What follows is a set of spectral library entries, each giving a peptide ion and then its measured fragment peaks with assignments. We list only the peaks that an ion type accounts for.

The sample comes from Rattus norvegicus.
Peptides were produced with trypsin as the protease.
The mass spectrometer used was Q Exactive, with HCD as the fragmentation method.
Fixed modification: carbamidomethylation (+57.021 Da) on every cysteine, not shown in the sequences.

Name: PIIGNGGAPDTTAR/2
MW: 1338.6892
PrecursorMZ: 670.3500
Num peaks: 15
175.119 224 y1
183.149 999 a2
211.144 846 b2
324.228 116 b3
381.251 55 b4
448.252 160 y4
660.329 338 y6
788.387 174 y8
845.411 333 y9
959.450 169 y10
999.463 71 y11-NH3
1016.473 762 y11
1112.521 60 y12-NH3
1129.556 623 y12
1242.655 66 y13
Est. probability: 0.99